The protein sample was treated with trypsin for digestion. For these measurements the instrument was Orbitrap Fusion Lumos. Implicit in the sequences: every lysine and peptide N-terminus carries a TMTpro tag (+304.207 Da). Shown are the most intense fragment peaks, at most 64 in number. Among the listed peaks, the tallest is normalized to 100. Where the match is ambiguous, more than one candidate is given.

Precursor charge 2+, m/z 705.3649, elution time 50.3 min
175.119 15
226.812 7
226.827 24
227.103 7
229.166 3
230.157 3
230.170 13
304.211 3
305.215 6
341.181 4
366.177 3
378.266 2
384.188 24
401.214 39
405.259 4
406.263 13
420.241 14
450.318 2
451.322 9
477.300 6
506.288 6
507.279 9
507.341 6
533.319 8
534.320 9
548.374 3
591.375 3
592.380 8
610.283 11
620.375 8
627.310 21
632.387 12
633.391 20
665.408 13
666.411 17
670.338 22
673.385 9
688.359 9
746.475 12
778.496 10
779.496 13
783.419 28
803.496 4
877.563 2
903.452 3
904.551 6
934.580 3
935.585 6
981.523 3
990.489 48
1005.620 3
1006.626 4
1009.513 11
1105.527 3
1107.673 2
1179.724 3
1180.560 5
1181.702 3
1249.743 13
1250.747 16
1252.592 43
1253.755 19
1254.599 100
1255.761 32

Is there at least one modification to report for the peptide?
No modification to report.

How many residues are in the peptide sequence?
9 residues in total.

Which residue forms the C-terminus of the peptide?
Arginine, written R.

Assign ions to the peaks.
175.119 (y1), 305.215 (tag ion), 384.188 (y3-NH3), 401.214 (y3), 420.241 (b1), 610.283 (y5-NH3), 627.310 (y5), 670.338 (b3), 783.419 (b4), 903.452 (y7), 981.523 (a6), 990.489 (y8), 1009.513 (b6)

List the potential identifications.
DSYIPEPER
Match probability: 0.99

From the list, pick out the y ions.
y1, y3, y5, y7 and y8.